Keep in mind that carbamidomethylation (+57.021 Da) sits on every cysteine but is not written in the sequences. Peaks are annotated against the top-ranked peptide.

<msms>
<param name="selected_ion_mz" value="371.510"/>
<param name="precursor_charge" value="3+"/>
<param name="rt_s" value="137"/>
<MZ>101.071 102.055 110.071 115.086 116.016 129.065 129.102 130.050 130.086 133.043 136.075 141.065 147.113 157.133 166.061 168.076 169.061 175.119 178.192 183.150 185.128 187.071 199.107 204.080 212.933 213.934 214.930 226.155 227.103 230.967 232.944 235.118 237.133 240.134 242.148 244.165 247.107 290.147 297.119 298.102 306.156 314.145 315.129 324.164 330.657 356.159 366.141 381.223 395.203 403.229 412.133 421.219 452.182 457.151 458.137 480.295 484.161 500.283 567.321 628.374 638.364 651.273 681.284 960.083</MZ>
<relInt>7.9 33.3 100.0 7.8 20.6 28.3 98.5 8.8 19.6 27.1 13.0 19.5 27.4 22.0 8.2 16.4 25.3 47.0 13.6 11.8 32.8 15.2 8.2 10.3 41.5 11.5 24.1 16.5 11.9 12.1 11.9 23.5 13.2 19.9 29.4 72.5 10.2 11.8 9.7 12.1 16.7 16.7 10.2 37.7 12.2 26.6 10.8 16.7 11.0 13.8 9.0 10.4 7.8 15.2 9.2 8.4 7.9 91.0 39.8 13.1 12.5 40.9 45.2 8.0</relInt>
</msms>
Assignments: y1 at 147.113 | y2 at 244.165 | y3 at 381.223 | y4 at 480.295 | y5 at 567.321 | y6 at 638.364 | b3 at 315.129 | y1-H2O at 129.102 | y1-NH3 at 130.086 | y2-H2O at 226.155 | b2-H2O at 168.076 | b2-NH3 at 169.061 | b3-H2O at 297.119 | b3-NH3 at 298.102 | b4-H2O at 457.151 | b4-NH3 at 458.137 | a1 at 101.071 | SVH-H2O internal at 306.156 | SVH internal at 324.164 | ASVH internal at 395.203 | SVHP internal at 421.219 | immonium E at 102.055 | immonium H at 110.071 | immonium C(cam) at 133.043
Call: QGECASVHPK (0.99)
Mods: only the fixed ones | Elemental formula: C45H73N15O16S | Share of listed intensity explained: 45% | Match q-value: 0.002

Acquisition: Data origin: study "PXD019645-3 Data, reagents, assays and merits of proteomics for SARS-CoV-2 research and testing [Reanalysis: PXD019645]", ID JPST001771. The sample: material: cells. Digestion: trypsin. The instrument used was Orbitrap Fusion Lumos.